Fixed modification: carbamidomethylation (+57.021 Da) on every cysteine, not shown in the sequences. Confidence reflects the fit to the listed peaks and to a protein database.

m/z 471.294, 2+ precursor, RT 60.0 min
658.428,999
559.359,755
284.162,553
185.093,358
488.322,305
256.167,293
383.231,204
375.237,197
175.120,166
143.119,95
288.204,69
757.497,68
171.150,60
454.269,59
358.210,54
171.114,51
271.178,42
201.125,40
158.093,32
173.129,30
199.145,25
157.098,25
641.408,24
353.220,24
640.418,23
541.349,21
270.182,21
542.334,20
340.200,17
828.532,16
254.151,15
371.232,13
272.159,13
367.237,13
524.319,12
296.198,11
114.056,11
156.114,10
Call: [+42.0106]-AAVVALSLR
Probability: 0.99
PTMs: acetylation on the N-terminus; Formula: C42H76N12O12; Cleavages seen: 8 of 8; Protein: Succinate dehydrogenase [ubiquinone] iron-sulfur subunit, mitochondrial (SDHB, P21912); Residues: 2-10; Taxon: Homo sapiens; Neutral mass: 940.573 Da
Assignments: [(114.056, "b1"), (143.119, "int AV-CO"), (157.098, "a2"), (158.093, "y1-NH3"), (171.114, "int AV"), (171.150, "int VV-CO"), (173.129, "int LS-CO"), (175.120, "y1"), (185.093, "b2"), (199.145, "int VV"), (201.125, "int LS"), (256.167, "a3"), (270.182, "int AVV"), (271.178, "y2-NH3"), (284.162, "b3"), (288.204, "y2"), (358.210, "y3-NH3"), (371.232, "int VALS"), (375.237, "y3"), (383.231, "b4"), (454.269, "b5"), (488.322, "y4"), (541.349, "y5-H2O"), (542.334, "y5-NH3"), (559.359, "y5"), (640.418, "y6-H2O"), (641.408, "y6-NH3"), (658.428, "y6"), (757.497, "y7"), (828.532, "y8")]

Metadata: Taxonomy: Homo sapiens. For digestion, trypsin was used. These are HCD spectra.